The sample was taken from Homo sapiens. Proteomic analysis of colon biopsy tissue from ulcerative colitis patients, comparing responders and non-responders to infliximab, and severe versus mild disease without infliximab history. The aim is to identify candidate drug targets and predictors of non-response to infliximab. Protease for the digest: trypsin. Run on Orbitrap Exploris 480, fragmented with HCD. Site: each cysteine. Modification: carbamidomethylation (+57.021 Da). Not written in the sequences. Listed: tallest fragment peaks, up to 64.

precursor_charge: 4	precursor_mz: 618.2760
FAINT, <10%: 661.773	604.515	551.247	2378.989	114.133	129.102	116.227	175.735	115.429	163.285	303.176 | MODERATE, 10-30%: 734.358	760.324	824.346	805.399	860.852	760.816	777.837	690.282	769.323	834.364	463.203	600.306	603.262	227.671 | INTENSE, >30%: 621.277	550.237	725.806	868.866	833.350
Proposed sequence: NGQIHYDHQNDGASQALASCQR
ID confidence: highly likely
Elemental formula: C99H152N36O37S; Bond coverage: 10 of 21; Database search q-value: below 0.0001; Protein match: Protein ERGIC-53 (LMAN1, P49257); Observed mass: 2469.075 Da
Fragment assignments: y(2) 303.176, y(3) 463.203, y(4) 550.237, y(5)-H2O 603.262, y(5) 621.277, b(11)^2 661.773, b(12)^2 690.282, b(13)^2 725.806, y(6) 734.358, b(14)-H2O^2 760.324, b(14)-NH3^2 760.816, b(14)^2 769.323, y(7) 805.399, b(15)-H2O^2 824.346, b(15)^2 833.350, b(16)^2 868.866